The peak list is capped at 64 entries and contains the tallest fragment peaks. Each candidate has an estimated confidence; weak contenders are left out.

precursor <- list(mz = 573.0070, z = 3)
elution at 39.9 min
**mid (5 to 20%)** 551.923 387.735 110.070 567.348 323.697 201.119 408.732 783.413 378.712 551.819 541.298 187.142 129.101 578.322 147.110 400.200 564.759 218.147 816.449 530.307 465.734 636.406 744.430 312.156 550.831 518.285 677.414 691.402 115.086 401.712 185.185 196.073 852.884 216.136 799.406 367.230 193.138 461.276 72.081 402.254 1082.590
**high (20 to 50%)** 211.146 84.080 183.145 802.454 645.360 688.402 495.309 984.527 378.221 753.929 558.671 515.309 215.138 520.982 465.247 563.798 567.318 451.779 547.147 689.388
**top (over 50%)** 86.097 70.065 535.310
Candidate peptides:
1. LPSKPLPPAQAVK[+43.0058]EAK	probable, 90%
PTMs: carbamylation on K13 | Formula: C78H133N21O22 | Calculated monoisotopic mass: 1715.9934 Da | Precursor mass error: +3.4 ppm | Bond coverage: 10 of 15 | Neutral mass: 1715.999 Da | Order not shown by the fragments: S3-L6, P8-A9, K13-E14
Identified fragments:
mz,ion
70.065,P immonium
72.081,V immonium
84.080,K-NH3 immonium
86.097,L/I immonium
129.101,y1-H2O
147.110,y1
183.145,a2
201.119,y2-NH3
211.146,b2
218.147,y2
367.230,b7++
408.732,y7++
515.309,b10++
518.285,y4
541.298,y10++
550.831,b11++
567.318,precursor-NH3+++
636.406,b6
688.402,y6
753.929,y14++
802.454,y15++
816.449,y7
984.527,y9

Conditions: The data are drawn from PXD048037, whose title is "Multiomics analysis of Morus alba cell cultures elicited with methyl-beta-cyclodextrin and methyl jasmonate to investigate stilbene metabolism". Taxonomy: Morus alba. Experimental condition: material: suspension culture cells; extract: total protein, phenol extraction, tryptic digest. Digestion was done with trypsin. Instrument: 6550 iFunnel Q-TOF LC/MS; fragmentation: CID.